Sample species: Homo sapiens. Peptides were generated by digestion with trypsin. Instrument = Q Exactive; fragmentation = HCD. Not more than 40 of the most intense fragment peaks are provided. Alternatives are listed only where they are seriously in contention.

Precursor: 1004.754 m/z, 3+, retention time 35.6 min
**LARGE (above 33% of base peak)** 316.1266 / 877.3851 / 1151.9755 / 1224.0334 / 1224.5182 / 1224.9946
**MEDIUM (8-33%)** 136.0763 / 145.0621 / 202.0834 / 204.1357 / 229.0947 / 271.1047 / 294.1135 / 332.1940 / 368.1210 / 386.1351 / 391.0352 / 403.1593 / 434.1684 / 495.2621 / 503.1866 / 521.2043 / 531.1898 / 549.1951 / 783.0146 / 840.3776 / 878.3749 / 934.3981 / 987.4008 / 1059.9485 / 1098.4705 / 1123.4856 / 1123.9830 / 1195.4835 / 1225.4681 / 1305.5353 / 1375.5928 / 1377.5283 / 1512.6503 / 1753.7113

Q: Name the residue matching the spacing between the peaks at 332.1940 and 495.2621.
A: A residue mass of 163.0633, that of tyrosine (Y), matches the observed gap of 163.0681.

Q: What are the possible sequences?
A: SGGNSYGSGGASYNPGSHGGYGGGSGGGSSYQGK 0.99

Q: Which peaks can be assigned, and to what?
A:
imm Y 136.0763
b2 145.0621
b3 202.0834
y2 204.1357
int GGN 229.0947
b4 316.1266
y3 332.1940
b5-NH3 386.1351
b5 403.1593
y4 495.2621
b6-NH3 549.1951
y9 840.3776
y20^2+ 877.3851
y21^2+ 934.3981
y13 1098.4705
y25^2+ 1123.4856
y25^2+ iso1 1123.9830
y26^2+ 1151.9755
y27^2+ 1195.4835
y28^2+ 1224.0334
y29^2+ 1305.5353
y16 1375.5928
y17 1512.6503